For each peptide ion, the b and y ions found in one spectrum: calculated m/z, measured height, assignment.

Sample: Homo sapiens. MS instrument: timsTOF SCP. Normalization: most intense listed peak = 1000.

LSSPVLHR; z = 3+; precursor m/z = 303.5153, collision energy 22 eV
(311.20 1000)[y5^2+]  (312.18 341)[y2]  (425.26 364)[y3]  (524.33 527)[y4]  (621.38 535)[y5]

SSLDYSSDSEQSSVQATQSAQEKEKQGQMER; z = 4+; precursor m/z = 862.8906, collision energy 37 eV
(288.16 354)[b3]  (403.18 1000)[b4]  (566.25 457)[b5]  (620.28 422)[y5]  (653.28 354)[b6]
(740.31 259)[b7]  (748.34 336)[y6]  (774.88 586)[y13^2+]  (855.34 646)[b8]  (889.43 466)[y15^2+]
(924.95 164)[y16^2+]  (988.98 405)[y17^2+]  (1071.41 379)[b10]  (1133.57 250)[y9]

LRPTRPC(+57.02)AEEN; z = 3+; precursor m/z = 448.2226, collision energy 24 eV
(270.19 614)[b2]  (312.70 762)[b5^2+]  (441.24 723)[b7^2+]  (476.76 1000)[b8^2+]  (541.28 901)[b9^2+]
(605.80 743)[b10^2+]

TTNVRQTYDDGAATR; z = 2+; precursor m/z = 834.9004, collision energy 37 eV
(347.20 676)[y3]  (475.26 1000)[y5]  (590.29 563)[y6]  (868.38 352)[y8]  (964.48 366)[b8]
(1079.51 521)[b9]

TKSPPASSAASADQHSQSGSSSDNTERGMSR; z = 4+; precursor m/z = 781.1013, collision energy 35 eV
(230.15 485)[b2]  (317.18 598)[b3]  (414.22 402)[b9^2+]  (414.23 536)[b4]  (475.73 1000)[y8^2+]
(843.36 773)[y16^2+]

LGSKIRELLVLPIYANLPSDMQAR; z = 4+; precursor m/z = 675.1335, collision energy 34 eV
(246.16 369)[y2]  (374.21 560)[y3]  (402.69 660)[y7^2+]  (449.28 539)[b8^2+]  (459.23 354)[y8^2+]
(499.32 312)[b5]  (505.26 99)[y4]  (505.82 1000)[b9^2+]  (555.36 503)[b10^2+]  (611.90 447)[b11^2+]
(620.28 220)[y5]  (660.42 440)[b12^2+]  (707.31 333)[y6]  (716.97 248)[b13^2+]  (784.47 482)[b7]
(798.50 525)[b14^2+]  (804.37 908)[y7]  (834.02 468)[b15^2+]  (917.45 447)[y8]  (1010.64 213)[b9]
(1109.70 489)[b10]

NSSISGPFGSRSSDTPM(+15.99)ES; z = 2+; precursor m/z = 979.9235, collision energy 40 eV
(382.13 240)[y3]  (479.18 840)[y4]  (489.23 440)[b5]  (580.23 1000)[y5]  (869.32 230)[y8]

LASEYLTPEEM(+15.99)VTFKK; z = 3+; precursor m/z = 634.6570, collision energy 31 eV
(275.21 768)[y2]  (401.20 748)[b4]  (422.28 545)[y3]  (523.32 950)[y4]  (562.79 1000)[y9^2+]
(564.27 950)[b5]  (613.31 788)[y10^2+]  (622.39 667)[y5]  (751.38 717)[y12^2+]  (769.43 384)[y6]
(815.91 505)[y13^2+]  (894.94 687)[y15^2+]  (1027.51 212)[y8]  (1124.57 273)[y9]

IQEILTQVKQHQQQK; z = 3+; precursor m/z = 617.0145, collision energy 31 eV
(242.15 386)[b2]  (371.19 477)[b3]  (462.75 530)[y7^2+]  (484.28 68)[b4]  (512.29 394)[y8^2+]
(531.29 303)[y4]  (576.32 68)[y9^2+]  (597.36 348)[b5]  (626.84 470)[y10^2+]  (668.35 326)[y5]
(683.38 242)[y11^2+]  (698.41 538)[b6]  (739.93 462)[y12^2+]  (787.94 205)[b13^2+]  (796.41 295)[y6]
(804.45 1000)[y13^2+]  (851.97 553)[b14^2+]  (868.48 508)[y14^2+]  (924.50 235)[y7]  (1023.57 159)[y8]
(1252.68 151)[y10]

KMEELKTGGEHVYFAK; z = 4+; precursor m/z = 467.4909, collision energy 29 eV
(218.15 661)[y2]  (365.22 591)[y3]  (389.19 574)[b3]  (447.23 730)[y7^2+]  (504.25 304)[y9^2+]
(518.23 339)[b4]  (528.28 435)[y4]  (554.77 661)[y10^2+]  (618.82 600)[y11^2+]  (620.80 783)[b11^2+]
(627.35 365)[y5]  (670.34 1000)[b12^2+]  (764.41 513)[y6]  (1108.54 287)[y10]

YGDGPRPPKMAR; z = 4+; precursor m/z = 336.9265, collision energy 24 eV
(301.68 396)[y5^2+]  (336.12 432)[b3]  (377.20 870)[y3]  (505.29 615)[y9^2+]  (505.29 1000)[y4]
(602.34 260)[y5]  (699.40 497)[y6]

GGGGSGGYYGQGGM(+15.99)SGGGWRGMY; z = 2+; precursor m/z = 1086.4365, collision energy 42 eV
(430.17 479)[b7]  (526.24 1000)[y4]  (593.23 740)[b8]  (712.32 740)[y5]  (756.29 356)[b9]
(769.35 438)[y6]  (813.32 658)[b10]  (826.37 137)[y7]  (883.39 123)[y8]  (941.37 343)[b11]
(970.42 630)[y9]  (1055.42 753)[b13]  (1174.48 411)[y11]  (1231.50 123)[y12]  (1359.56 301)[y13]

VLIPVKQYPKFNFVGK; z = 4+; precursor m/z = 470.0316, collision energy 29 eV
(204.13 471)[y2]  (450.27 529)[y4]  (471.29 480)[b8^2+]  (564.31 726)[y5]  (678.38 657)[y11^2+]
(727.91 657)[y12^2+]  (776.44 1000)[y13^2+]  (936.53 333)[y8]